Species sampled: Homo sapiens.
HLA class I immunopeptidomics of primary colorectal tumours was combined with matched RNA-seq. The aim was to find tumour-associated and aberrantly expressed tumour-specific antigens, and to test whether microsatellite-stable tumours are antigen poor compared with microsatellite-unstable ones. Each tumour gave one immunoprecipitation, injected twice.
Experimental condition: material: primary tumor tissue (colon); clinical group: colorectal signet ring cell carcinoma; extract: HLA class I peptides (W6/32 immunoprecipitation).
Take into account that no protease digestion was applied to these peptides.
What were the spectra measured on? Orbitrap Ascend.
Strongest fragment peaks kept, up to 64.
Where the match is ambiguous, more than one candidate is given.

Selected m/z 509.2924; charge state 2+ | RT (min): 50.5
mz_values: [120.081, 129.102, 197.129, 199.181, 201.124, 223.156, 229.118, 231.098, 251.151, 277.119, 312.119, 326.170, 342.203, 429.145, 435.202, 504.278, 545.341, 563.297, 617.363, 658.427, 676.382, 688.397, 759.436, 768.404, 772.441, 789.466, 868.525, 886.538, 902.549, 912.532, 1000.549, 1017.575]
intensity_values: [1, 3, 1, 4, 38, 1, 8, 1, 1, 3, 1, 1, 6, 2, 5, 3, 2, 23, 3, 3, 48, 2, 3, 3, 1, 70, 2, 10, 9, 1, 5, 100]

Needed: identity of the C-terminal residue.
The residue is methionine (M).

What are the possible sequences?
DIIIKREM [99%]

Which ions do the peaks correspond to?
a2: 201.124
b2: 229.118
b3: 342.203
y3: 435.202
y4: 563.297
y5: 676.382
y6-NH3: 772.441
y6: 789.466
b7: 868.525
y7: 902.549
parent: 1017.575